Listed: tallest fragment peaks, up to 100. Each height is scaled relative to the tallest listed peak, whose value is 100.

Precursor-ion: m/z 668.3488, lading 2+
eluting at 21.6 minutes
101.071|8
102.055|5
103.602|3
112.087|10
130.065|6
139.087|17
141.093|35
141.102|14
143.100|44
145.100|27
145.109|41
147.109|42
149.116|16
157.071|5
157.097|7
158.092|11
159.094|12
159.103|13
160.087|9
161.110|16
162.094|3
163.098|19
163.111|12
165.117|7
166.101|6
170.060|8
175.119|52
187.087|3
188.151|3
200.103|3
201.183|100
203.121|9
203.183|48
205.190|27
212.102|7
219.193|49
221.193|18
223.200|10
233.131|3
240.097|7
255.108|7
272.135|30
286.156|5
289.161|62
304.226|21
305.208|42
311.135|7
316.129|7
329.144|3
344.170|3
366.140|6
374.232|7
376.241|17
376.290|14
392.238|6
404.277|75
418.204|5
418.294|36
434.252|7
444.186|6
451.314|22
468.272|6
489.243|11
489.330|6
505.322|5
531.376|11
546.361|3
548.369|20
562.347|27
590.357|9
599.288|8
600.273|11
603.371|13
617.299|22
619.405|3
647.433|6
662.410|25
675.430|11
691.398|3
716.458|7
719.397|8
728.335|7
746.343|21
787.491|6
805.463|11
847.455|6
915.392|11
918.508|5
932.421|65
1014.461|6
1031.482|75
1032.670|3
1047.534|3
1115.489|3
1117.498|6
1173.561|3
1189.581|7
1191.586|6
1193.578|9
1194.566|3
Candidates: {"[+304.2054]-VWEQAENR": "confident, 99%"}
Modified residues: an iTRAQ 8-plex tag on the N-terminus | Formula: C51[13C]7H90N17[15N]O18 | Bond coverage: 7 of 7 | Species: Microcystis aeruginosa | Precursor neutral mass: 1334.683 Da | Residues the ladder does not order: none
Fragment assignments:
| m/z | ion |
|---|---|
| 175.119 | y1 |
| 289.161 | y2 |
| 418.204 | y3 |
| 489.243 | y4 |
| 617.299 | y5 |
| 746.343 | y6 |
| 932.421 | y7 |
| 404.277 | b1 |
| 590.357 | b2 |
| 719.397 | b3 |
| 847.455 | b4 |
| 918.508 | b5 |
| 1047.534 | b6 |
| 158.092 | y1-NH3 |
| 272.135 | y2-NH3 |
| 599.288 | y5-H2O |
| 600.273 | y5-NH3 |
| 728.335 | y6-H2O |
| 915.392 | y7-NH3 |
| 376.290 | a1 |
| 691.398 | a3 |
| 311.135 | internal-EQA-H2O |
| 329.144 | internal-EQA |
| 444.186 | internal-WEQ |
| 101.071 | imm Q |
| 102.055 | imm E |
| 112.087 | imm R-NH3 |
| 159.094 | imm W |

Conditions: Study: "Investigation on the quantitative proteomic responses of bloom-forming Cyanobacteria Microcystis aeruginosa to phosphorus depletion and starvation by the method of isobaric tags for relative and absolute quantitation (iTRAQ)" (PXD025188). organism=Microcystis aeruginosa. Sample conditions: strain: FACHB-905; material: cells; medium: BG-11 with varied phosphorus; time: 7 days; mixed conditions: phosphorus 5.4 mg/L (2 replicates), 0.054 mg/L (3 replicates), 0 mg/L (3 replicates); fraction: SCX fraction 7. The digesting enzyme was trypsin. The instrument in this experiment was Q Exactive HF; ions were fragmented by HCD.